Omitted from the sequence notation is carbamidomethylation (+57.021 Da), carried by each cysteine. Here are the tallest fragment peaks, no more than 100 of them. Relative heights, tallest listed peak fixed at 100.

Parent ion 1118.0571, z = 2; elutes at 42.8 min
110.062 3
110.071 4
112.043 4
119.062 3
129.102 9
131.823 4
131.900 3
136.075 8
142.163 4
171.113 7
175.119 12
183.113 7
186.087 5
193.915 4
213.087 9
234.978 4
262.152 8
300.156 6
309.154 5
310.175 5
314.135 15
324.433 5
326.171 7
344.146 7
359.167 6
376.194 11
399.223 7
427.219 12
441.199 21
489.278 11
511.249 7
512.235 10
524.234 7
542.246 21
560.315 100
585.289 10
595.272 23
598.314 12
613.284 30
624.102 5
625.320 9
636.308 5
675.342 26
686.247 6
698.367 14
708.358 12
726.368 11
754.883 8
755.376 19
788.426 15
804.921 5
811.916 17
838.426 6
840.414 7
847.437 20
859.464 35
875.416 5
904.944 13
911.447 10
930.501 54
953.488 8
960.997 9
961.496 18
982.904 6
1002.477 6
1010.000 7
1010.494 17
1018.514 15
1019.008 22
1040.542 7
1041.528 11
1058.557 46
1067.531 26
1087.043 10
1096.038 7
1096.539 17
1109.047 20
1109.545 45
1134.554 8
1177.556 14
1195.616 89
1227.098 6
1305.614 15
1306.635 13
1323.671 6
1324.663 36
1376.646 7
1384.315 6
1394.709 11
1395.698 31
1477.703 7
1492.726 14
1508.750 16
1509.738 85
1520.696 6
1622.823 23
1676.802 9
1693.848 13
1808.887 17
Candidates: {"TPDLDAINAQ(deam)HQAALDALNSR": 0.99}
Formula: C93H151N29O35
Precursor mass error: +3.1 ppm
Bonds covered: 20 of 20
Precursor neutral mass: 2234.100 Da
Labelled peaks: 175.119 y1; 262.152 y2; 376.194 y3; 489.278 y4; 560.315 y5; 675.342 y6; 788.426 y7; 859.464 y8; 930.501 y9; 1058.557 y10; 1195.616 y11; 598.314 y11^2; 1324.663 y12; 1395.698 y13; 1509.738 y14; 755.376 y14^2; 1622.823 y15; 811.916 y15^2; 1693.848 y16; 847.437 y16^2; 1808.887 y17; 904.944 y17^2; 961.496 y18^2; 1019.008 y19^2; 1067.531 y20^2; 314.135 b3; 427.219 b4; 542.246 b5; 613.284 b6; 726.368 b7; 840.414 b8; 911.447 b9; 1177.556 b11; 1305.614 b12; 1376.646 b13; 359.167 y3-17; 1040.542 y10-18; 1041.528 y10-17; 1492.726 y14-17; 838.426 y16-18^2; 1010.000 y19-18^2; 1010.494 y19-17^2; 524.234 b5-18; 595.272 b6-18; 708.358 b7-18; 171.113 a2; 399.223 a4; 585.289 a6; 1109.047 parent-18^2; 1109.545 parent-17^2; 186.087 int(NA); 213.087 int(PD); 300.156 int(LDA); 326.171 int(PDL); 344.146 int(DLD); 441.199 int(PDLD); 512.235 int(PDLDA); 625.320 int(PDLDAI); 110.071 imm(H)

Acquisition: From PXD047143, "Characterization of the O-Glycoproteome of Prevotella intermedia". The sample was prepared from Prevotella intermedia ATCC 25611 = DSM 20706. Sample details: strain: ATCC 25611. The proteins were cleaved with trypsin. Acquired on Orbitrap Fusion Lumos.